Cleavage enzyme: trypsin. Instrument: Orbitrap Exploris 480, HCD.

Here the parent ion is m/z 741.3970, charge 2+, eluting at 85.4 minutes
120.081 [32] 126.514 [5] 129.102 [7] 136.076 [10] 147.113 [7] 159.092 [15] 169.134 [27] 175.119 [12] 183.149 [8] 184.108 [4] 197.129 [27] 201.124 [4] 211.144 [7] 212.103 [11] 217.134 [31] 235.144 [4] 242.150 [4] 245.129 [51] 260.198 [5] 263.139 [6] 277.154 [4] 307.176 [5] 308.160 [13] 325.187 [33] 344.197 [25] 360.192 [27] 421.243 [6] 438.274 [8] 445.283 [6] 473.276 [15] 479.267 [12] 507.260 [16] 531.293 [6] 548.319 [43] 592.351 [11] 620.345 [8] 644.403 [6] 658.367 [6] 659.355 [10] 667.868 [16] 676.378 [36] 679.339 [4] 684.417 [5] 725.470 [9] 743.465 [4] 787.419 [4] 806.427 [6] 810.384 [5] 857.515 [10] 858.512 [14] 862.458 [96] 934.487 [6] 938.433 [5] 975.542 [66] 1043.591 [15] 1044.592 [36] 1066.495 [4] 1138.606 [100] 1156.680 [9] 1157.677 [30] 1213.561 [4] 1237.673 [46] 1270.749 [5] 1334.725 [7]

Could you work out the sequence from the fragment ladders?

Given a precursor m/z of 741.3970 and a charge of 2+, the neutral mass equals 1480.779 Da.

y series, read from the C-terminus, starting from water plus a proton (19.018):
y1 175.119: +156.101 = R
y 548.319: +373.200 = a gap of unknown composition
y 676.378: +128.059 = Q
y 862.458: +186.080 = W
y 975.542: +113.084 = L/I
y 1138.606: +163.064 = Y
y 1237.673: +99.067 = V
y 1334.725: +97.052 = P
What is left from the last y ion to MH+: 147.06 = F

From a start of one proton (1.007), the b ions read from the N-terminal end:
b2 245.129: +244.122 = a gap (could be F + P, or L/I + M, in either order)
b3 344.197: +99.068 = V
b4 507.260: +163.063 = Y
b5 620.345: +113.085 = L/I
b6 806.427: +186.082 = W
b7 934.487: +128.060 = Q

These steps get as far as FPVYLWQ<373.200>R, leaving the gaps open. I and L are not distinguished.

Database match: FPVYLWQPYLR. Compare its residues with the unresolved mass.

- PYL: calculated 373.200, observed 373.200
Whole peptide: calculated 1480.787 Da, measured 1480.779.

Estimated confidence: fairly confident, 90%
Fragment assignments: 120.081 -> immonium F, 136.076 -> immonium Y, 159.092 -> immonium W, 169.134 -> int. PV-CO, 175.119 -> y1, 197.129 -> int. PV, 217.134 -> a2, 235.144 -> int. VY-CO, 245.129 -> b2, 263.139 -> int. VY, 277.154 -> int. YL, 344.197 -> b3, 360.192 -> int. PVY, 473.276 -> int. PVYL, 479.267 -> a4, 507.260 -> b4, 531.293 -> y4-NH3, 548.319 -> y4, 592.351 -> a5, 620.345 -> b5, 659.355 -> y5-NH3, 667.868 -> y10(2+), 676.378 -> y5, 787.419 -> int. PVYLWQ, 806.427 -> b6, 862.458 -> y6, 934.487 -> b7, 975.542 -> y7, 1138.606 -> y8, 1237.673 -> y9, 1334.725 -> y10